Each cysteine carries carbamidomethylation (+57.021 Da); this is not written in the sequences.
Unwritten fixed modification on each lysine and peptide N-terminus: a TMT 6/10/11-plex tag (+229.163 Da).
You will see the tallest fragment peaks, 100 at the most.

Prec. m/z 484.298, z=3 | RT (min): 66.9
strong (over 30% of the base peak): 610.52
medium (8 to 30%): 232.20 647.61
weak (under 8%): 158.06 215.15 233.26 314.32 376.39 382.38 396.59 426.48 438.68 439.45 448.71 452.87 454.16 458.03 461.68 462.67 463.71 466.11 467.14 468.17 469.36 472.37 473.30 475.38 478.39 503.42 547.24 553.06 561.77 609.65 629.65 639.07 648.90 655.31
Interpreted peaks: 232.20 y2+ +GR, 452.87 b4++, 503.42 b5++ +T, 553.06 b6++ +V, 610.52 b7++ +D, 639.07 b8++ +G, 478.39 prec-H2O+++
Putative IDs:
- KGFITVDGR (almost certain, 99%)
Modified residues: only the fixed ones; Elemental formula: C60[13C]8H113N15[15N]2O17; Calculated mass: 1449.8709 Da; Intensity explained: 68%; Backbone bonds with an ion: 5 of 8; Protein match: Laminin subunit alpha-1 (LAMA1, P25391); Protein's organism: Homo sapiens; Observed mass: 1449.872 Da; Residues the ladder does not order: K1-I4

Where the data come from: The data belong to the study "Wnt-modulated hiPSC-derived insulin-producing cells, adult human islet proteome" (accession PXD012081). Taxon: Homo sapiens. Experimental condition: run type: fraction series; material: hiPSC-derived pancreatic endocrine cells and adult pancreatic islets (mixed in TMT pool); extract: basic pH reversed-phase peptide fraction. The peptides come from proteins digested with trypsin. The peptide ions were fragmented by CID; the mass spectrometer was Orbitrap Fusion. Fragment tolerance: 0.5 m/z.